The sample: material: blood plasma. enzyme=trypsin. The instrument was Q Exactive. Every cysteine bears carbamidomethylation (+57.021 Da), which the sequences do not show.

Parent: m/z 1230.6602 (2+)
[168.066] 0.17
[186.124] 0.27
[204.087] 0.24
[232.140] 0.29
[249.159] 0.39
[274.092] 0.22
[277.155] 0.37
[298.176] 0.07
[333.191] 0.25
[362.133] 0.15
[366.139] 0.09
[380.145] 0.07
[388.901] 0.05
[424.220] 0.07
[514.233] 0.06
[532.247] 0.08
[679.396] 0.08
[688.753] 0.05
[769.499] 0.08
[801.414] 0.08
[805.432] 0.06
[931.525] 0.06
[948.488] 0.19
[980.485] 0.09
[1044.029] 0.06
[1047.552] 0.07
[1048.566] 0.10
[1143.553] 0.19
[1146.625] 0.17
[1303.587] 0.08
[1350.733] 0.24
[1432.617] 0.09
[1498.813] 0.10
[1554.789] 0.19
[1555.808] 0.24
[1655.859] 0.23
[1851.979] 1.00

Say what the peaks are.
186.12 → GK internal
232.14 → y2
249.16 → a2
277.16 → b2
298.18 → PVT internal
333.19 → FGK internal
424.22 → b3
514.23 → y5-H2O
532.25 → y5
801.41 → y8
948.49 → y9
1047.55 → y10
1048.57 → b20-H2O²⁺
1146.63 → y11
1350.73 → y13
1554.79 → y15
1655.86 → y16
1851.98 → y18

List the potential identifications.
1. YLFGKPVTGFGFVVFGVIQGDGR | 0.99

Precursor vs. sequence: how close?
Expected m/z 1230.6574; deviation +2.3 ppm.

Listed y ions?
y2, y5, y8, y9, y10, y11, y13, y15, y16 and y18.

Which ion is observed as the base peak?
Peak m/z 1851.979 -> y18: the last 18 residues (PVTGFGFVVFGVIQGDGR), charge 1+.